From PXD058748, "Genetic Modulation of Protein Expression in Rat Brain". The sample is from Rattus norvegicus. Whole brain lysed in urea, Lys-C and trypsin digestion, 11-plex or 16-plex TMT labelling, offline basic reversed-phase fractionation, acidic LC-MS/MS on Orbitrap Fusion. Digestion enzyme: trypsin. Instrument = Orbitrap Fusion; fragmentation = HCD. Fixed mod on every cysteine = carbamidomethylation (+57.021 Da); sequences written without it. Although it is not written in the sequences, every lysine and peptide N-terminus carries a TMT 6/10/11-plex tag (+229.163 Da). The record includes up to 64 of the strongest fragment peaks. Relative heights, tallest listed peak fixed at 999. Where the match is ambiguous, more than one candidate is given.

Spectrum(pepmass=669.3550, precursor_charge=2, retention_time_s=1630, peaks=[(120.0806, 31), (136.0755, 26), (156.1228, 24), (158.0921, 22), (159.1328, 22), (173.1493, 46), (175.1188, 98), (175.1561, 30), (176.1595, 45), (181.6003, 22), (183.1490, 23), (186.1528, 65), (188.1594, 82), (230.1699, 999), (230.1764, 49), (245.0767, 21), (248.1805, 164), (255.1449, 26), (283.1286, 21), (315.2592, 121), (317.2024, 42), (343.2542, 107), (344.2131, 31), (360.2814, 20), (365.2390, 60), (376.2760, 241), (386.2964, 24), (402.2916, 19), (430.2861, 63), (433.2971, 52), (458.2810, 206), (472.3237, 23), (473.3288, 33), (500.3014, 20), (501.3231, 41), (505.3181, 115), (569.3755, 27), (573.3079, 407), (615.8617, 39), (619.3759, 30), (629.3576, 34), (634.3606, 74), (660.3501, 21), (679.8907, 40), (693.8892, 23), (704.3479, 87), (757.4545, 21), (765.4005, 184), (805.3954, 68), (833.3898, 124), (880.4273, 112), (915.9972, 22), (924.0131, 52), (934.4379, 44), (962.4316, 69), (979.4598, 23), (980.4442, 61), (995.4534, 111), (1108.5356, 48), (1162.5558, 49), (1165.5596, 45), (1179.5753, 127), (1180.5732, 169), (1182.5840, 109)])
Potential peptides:
#1 IDDMEEK - highly likely, 85%
#2 LDDMEEK - less likely, 10%
Mass alone cannot separate the I and L versions.
PTMs: only the fixed ones
Calculated monoisotopic mass: 1336.6950 Da
Error: +0.3 ppm
Bonds covered: 6 of 6
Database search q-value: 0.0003
Precursor neutral mass: 1336.695 Da
Fragment assignments for the leading candidate:
- cleaved tag, 230.1699
- b3, 573.3079
- y1, 376.2760
- b2, 458.2810
- y4, 765.4005
- b5, 833.3898
- a1, 315.2592
- y2, 505.3181
- y5, 880.4273
- y6, 995.4534
- b1, 343.2542
- b4, 704.3479
- y3, 634.3606
- b6, 962.4316
- a5, 805.3954
- a2, 430.2861
- a6, 934.4379
- parent-18^2+, 660.3501